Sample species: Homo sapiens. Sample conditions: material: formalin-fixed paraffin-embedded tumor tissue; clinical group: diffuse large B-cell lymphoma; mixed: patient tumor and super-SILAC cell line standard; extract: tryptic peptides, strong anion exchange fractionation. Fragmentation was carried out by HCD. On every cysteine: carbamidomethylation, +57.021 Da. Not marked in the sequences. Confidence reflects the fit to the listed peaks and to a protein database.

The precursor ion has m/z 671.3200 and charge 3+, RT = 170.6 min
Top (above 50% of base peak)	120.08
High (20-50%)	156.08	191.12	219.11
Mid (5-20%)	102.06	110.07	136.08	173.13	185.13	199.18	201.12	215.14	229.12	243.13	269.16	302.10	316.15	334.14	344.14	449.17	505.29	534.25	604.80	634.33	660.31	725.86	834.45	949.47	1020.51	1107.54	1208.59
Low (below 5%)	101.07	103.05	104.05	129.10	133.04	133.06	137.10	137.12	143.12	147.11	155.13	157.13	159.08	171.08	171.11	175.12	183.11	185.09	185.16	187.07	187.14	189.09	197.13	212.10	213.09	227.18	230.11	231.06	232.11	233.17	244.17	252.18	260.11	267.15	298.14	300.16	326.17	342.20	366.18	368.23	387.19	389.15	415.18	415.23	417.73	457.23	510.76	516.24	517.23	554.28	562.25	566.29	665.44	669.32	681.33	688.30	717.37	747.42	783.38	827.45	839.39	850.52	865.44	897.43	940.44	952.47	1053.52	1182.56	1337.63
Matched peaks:
ion	m/z
y1	156.08
y2	269.16
y3	368.23
y4	505.29
y5	634.33
y6	747.42
y7	834.45
y7++	417.73
y8	949.47
y9	1020.51
y9++	510.76
y10	1107.54
y10++	554.28
y11	1208.59
y11++	604.80
y12	1337.63
y12++	669.32
y13++	725.86
y16++	897.43
b2	219.11
b3	334.14
b4	449.17
b5	562.25
y12-H2O++	660.31
a2	191.12
a5	534.25
int(SA)	159.08
int(TS-H2O)	171.08
int(SL-CO)	173.13
int(SL-H2O)	183.11
int(AD)	187.07
int(TS)	189.09
int(IL-CO)	199.18
int(SL)	201.12
int(LE-CO)	215.14
int(IL)	227.18
int(DI)	229.12
int(DD)	231.06
int(LE)	243.13
int(DSL-H2O)	298.14
int(ADD)	302.10
int(DSL)	316.15
int(DIL)	342.20
int(DDI)	344.14
int(EHV)	366.18
int(ADSL)	387.19
int(ADDI)	415.18
int(DDIL)	457.23
immonium E	102.06
immonium H	110.07
immonium F	120.08
Call: FADDILETSADSLEHVLH (highly likely, 90%)
PTMs: none; Formula: C88H134N22O32; Calculated monoisotopic mass: 2010.9535 Da; Matched intensity: 75%; Cleavages seen: 16 of 17; Source protein: Ubiquitin conjugation factor E4 A (UBE4A, Q14139); Species: Homo sapiens